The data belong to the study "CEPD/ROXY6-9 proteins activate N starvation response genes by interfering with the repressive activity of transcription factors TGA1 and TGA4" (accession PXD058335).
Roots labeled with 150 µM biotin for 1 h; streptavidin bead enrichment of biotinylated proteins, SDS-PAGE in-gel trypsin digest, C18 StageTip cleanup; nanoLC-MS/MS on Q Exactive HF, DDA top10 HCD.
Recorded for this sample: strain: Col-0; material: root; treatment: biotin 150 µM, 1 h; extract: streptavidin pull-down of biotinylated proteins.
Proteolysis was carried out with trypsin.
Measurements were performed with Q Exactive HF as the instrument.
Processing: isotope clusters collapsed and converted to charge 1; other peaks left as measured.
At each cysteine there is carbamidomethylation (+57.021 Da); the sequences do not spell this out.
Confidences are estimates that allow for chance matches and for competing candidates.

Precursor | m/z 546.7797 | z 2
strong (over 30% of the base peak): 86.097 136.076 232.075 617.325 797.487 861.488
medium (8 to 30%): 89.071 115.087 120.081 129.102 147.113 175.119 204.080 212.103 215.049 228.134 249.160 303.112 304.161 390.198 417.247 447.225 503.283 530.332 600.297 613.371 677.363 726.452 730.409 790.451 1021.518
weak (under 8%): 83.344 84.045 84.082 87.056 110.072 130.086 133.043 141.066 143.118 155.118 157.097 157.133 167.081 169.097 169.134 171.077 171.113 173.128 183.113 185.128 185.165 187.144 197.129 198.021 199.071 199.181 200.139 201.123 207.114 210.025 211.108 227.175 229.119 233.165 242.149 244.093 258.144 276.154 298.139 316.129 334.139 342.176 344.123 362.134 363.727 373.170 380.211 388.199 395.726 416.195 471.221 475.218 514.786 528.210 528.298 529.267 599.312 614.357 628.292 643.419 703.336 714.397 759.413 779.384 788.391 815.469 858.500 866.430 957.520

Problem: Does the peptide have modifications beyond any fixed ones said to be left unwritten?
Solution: Yes, specifically oxidation on M5.

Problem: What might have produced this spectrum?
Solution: ACALM[Oxidation]LLER - 0.99

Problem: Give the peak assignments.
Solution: 84.045 = Imm-E-H2O, 86.097 = Imm-L/I, 133.043 = Imm-C(cam), 175.119 = y1, 204.080 = a2, 232.075 = b2, 303.112 = b3, 304.161 = y2, 363.727 = y6-CH4SO(2+), 388.199 = a4, 395.726 = y6(2+), 416.195 = b4, 417.247 = y3, 514.786 = prec-CH4SO(2+), 530.332 = y4, 613.371 = y5-CH4SO, 677.363 = y5, 726.452 = y6-CH4SO, 790.451 = y6, 797.487 = y7-CH4SO, 861.488 = y7, 957.520 = y8-CH4SO, 1021.518 = y8

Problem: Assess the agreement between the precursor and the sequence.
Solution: Since the calculated m/z is 546.7806, the error works out to -1.7 ppm.

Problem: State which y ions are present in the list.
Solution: y1, y2, y3, y4, y5, y6, y7 and y8.

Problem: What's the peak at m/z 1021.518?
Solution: Peak m/z 1021.518 -> y8: the last 8 residues (CALMLLER), charge 1+.